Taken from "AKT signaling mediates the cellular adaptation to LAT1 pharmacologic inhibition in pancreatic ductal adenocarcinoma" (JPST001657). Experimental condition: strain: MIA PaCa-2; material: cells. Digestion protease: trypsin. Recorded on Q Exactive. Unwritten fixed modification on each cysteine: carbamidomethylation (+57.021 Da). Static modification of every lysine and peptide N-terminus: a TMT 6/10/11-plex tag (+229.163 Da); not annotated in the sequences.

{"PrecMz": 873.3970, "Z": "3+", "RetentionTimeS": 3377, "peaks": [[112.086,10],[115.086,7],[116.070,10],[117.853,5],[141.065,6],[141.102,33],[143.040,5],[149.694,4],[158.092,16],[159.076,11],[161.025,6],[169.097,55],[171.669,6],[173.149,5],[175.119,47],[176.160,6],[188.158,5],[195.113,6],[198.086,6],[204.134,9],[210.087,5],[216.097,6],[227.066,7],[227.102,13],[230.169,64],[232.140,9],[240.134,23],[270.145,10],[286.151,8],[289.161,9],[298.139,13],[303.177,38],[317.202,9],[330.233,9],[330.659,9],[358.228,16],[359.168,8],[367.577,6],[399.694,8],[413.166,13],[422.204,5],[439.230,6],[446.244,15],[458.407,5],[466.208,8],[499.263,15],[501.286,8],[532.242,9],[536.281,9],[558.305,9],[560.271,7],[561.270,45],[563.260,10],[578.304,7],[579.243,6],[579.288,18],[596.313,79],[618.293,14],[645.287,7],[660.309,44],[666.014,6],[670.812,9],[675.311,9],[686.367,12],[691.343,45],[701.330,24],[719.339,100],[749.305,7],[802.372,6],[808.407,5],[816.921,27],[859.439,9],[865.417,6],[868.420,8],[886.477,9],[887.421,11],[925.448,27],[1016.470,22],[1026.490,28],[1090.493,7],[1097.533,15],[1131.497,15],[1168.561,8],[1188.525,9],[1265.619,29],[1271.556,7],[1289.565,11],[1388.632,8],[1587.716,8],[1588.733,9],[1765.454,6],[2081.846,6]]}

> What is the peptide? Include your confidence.
SEDGTPAEDGTPAATGGSQPPSM[Oxidation]GR
Match confidence: secure, 99%

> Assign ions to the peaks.
112.086,imm R-NH3
158.092,y1-NH3
175.119,y1
198.086,TGG-H2O internal
216.097,TGG internal
230.169,intact tag
232.140,y2
240.134,PAA internal
270.145,TPA internal
298.139,PAE internal
317.202,b1
330.659,y6(2+)
413.166,PAED internal
446.244,b2
466.208,y4
499.263,y5-CH4SO
561.270,b3
563.260,y5
596.313,y6-CH4SO
618.293,b4
660.309,y6
691.343,a5
701.330,b5-H2O
719.339,b5
859.439,a7
868.420,y9-CH4SO
887.421,b7
925.448,y10-CH4SO
1016.470,b8
1026.490,y11-CH4SO
1090.493,y11
1097.533,y12-CH4SO
1131.497,b9
1168.561,y13-CH4SO
1188.525,b10
1265.619,y14-CH4SO
1271.556,b11-H2O
1289.565,b11
Likely also present: QAEQLSAAGEGGDAGR, charge 2, m/z 873.43; its peaks: y3 303.177, y6 532.242, b3 558.305, b4 686.367, b6 886.477, y15 1388.632